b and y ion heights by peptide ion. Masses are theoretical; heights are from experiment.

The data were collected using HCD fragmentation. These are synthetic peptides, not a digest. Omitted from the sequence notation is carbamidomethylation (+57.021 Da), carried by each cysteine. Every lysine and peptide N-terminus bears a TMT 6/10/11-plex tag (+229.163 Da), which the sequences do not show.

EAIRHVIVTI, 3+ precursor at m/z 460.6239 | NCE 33
(132.10 180) (y1)
(233.15 250) (y2)
(341.22 60) (y6^2)
(350.22 50) (b4^2)
(359.21 10) (b1)
(418.75 180) (b5^2)
(468.28 639) (b6^2)
(511.33 130) (y9^2)
(524.83 999) (b7^2)
(574.36 579) (b8^2)
(624.88 170) (b9^2)
(699.44 20) (b4)

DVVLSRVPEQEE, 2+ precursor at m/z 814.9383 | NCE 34
(148.06 110) (y1)
(277.10 30) (y2)
(345.20 999) (b1)
(405.16 80) (y3)
(444.27 490) (b2)
(450.28 539) (b6^2)
(499.81 80) (b7^2)
(543.33 470) (b3)
(548.34 30) (b8^2)
(612.86 240) (b9^2)
(631.26 240) (y5)
(656.42 250) (b4)
(676.89 110) (b10^2)
(730.33 40) (y6)
(741.41 170) (b11^2)
(743.45 90) (b5)
(886.43 30) (y7)
(899.55 50) (b6)
(973.46 70) (y8)
(998.62 20) (b7)
(1086.54 100) (y9)
(1185.61 110) (y10)
(1224.71 10) (b9)
(1284.68 190) (y11)

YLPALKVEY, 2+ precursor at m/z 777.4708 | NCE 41
(393.23 999) (b1)
(506.32 500) (b2)
(572.88 140) (b6^2)
(603.37 40) (b3)
(622.41 40) (b7^2)
(674.41 170) (b4)
(686.93 40) (b8^2)
(767.45 130) (y4)
(787.49 100) (b5)
(880.53 80) (y5)
(951.57 50) (y6)
(1048.62 310) (y7)
(1161.71 60) (y8)

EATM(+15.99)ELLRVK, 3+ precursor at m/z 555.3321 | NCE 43
(316.23 70) (y3^2)
(359.21 543) (b1)
(372.77 88) (y4^2)
(376.28 999) (y1)
(429.31 579) (y5^2)
(430.25 245) (b2)
(475.34 859) (y2)
(493.83 140) (y6^2)
(531.30 368) (b3)
(631.45 35) (y3)
(653.39 18) (y9^2)
(678.33 35) (b4)
(744.53 18) (y4)
(807.38 105) (b5)
(857.61 18) (y5)
(920.46 18) (b6)
(1288.71 105) (b9)

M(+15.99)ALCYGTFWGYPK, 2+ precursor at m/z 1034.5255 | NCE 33
(376.28 100) (y1)
(377.21 70) (b1)
(448.24 60) (b2)
(473.33 999) (y2)
(561.33 60) (b3)
(636.39 90) (y3)
(693.41 190) (y4)
(721.36 40) (b4)
(879.49 110) (y5)
(884.42 20) (b5)
(941.44 10) (b6)
(1026.56 60) (y6)
(1042.49 20) (b7)
(1127.61 30) (y7)
(1184.63 50) (y8)
(1189.56 20) (b8)
(1347.69 20) (y9)
(1507.72 20) (y10)
(1595.72 10) (b11)

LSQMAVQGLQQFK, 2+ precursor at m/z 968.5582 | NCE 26
(343.25 579) (b1)
(376.28 589) (y1)
(430.29 240) (b2)
(523.34 470) (y2)
(558.34 450) (b3)
(651.40 410) (y3)
(689.39 589) (b4)
(760.42 689) (b5)
(779.46 420) (y4)
(797.43 60) (y12^2)
(859.49 999) (b6)
(892.55 140) (y5)
(949.57 909) (y6)
(987.55 759) (b7)
(1044.57 190) (b8)
(1077.63 849) (y7)
(1157.66 370) (b9)
(1176.69 480) (y8)
(1247.73 490) (y9)
(1285.71 270) (b10)
(1378.77 290) (y10)
(1413.77 250) (b11)
(1506.83 150) (y11)
(1560.84 240) (b12)
(1593.86 430) (y12)

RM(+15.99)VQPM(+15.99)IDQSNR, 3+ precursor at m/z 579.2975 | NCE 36
(175.12 340) (y1)
(193.64 90) (b1^2)
(267.16 60) (b2^2)
(289.16 50) (y2)
(316.69 50) (b3^2)
(366.69 10) (y6^2)
(376.19 100) (y3)
(380.72 220) (b4^2)
(386.27 40) (b1)
(429.25 50) (b5^2)
(488.73 260) (y8^2)
(502.76 110) (b6^2)
(504.25 999) (y4)
(619.28 519) (y5)
(632.38 40) (b3)
(680.85 40) (b9^2)
(724.37 20) (b10^2)
(732.36 460) (y6)
(760.43 90) (b4)
(781.39 20) (b11^2)
(879.40 70) (y7)
(976.45 200) (y8)
(1203.58 30) (y10)

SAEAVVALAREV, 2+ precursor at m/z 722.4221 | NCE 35
(247.13 33) (y2)
(317.20 475) (b1)
(388.24 295) (b2)
(403.23 98) (y3)
(474.27 115) (y4)
(517.28 557) (b3)
(587.35 115) (y5)
(588.32 622) (b4)
(599.36 720) (b10^2)
(658.39 279) (y6)
(663.88 344) (b11^2)
(687.39 999) (b5)
(757.46 295) (y7)
(786.46 557) (b6)
(856.53 197) (y8)
(857.49 802) (b7)
(927.56 393) (y9)
(970.58 180) (b8)
(1041.61 98) (b9)
(1056.60 213) (y10)
(1127.64 279) (y11)

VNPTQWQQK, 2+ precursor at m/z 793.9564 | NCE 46
(329.24 999) (b1)
(376.28 430) (y1)
(443.28 939) (b2)
(504.33 230) (y2)
(540.33 120) (b3)
(632.39 180) (y3)
(769.44 150) (b5)
(818.47 130) (y4)
(946.53 30) (y5)
(955.52 30) (b6)
(1144.63 30) (y7)

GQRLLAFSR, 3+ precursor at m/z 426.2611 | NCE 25
(175.12 679) (y1)
(262.15 140) (y2)
(286.18 999) (b3^2)
(287.19 140) (b1)
(342.72 120) (b4^2)
(399.26 100) (b5^2)
(409.22 360) (y3)
(415.25 240) (b2)
(434.78 350) (b6^2)
(480.26 969) (y4)
(508.32 689) (b7^2)
(551.83 999) (b8^2)
(593.34 729) (y5)
(706.42 519) (y6)

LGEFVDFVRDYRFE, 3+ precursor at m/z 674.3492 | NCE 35
(148.06 60) (y1)
(295.13 100) (y2)
(343.25 110) (b1)
(400.28 40) (b2)
(443.21 20) (y6^2)
(451.23 30) (y3)
(492.75 20) (y7^2)
(529.32 300) (b3)
(566.28 999) (y8^2)
(614.29 749) (y4)
(623.80 20) (y9^2)
(646.86 40) (b9^2)
(673.33 20) (y10^2)
(676.39 340) (b4)
(704.38 539) (b10^2)
(729.32 80) (y5)
(746.86 50) (y11^2)
(775.46 60) (b5)
(785.91 30) (b11^2)
(839.90 80) (y13^2)
(890.48 400) (b6)
(1037.55 40) (b7)
(1131.56 10) (y8)